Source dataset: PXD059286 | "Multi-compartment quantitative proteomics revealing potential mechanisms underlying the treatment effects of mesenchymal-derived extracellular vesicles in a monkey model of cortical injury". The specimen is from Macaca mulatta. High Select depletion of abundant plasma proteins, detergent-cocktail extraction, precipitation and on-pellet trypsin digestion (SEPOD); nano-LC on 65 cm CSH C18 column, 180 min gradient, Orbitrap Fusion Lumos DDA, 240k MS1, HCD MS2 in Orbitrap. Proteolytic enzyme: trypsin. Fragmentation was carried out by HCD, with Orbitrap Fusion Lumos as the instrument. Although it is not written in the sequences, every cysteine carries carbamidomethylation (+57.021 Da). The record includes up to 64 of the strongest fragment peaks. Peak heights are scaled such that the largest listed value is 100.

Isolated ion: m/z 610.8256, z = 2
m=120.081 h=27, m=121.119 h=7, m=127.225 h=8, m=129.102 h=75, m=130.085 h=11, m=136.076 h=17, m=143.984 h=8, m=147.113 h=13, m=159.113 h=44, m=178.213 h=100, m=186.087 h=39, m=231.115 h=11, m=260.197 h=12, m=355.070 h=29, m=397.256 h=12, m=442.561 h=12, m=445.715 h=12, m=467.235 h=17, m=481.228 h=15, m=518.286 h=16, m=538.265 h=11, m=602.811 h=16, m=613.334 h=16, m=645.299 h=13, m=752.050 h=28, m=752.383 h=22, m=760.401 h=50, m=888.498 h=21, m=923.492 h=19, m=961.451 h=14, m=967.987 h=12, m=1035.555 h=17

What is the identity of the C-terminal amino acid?
K, lysine.

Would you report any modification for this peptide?
No, none to report.

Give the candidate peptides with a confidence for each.
ANFKFTDHLK
Probability correct: 99%
Not ruled out: -

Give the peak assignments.
y1	147.113
y2	260.197
y3	397.256
y5	613.334
y6	760.401
y7	888.498
y8	1035.555
y8++	518.286
b2	186.087
b8	961.451
b8++	481.228
y1-H2O	129.102
y1-NH3	130.085
Imm-F	120.081

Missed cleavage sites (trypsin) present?
The sequence shows 1: after K4.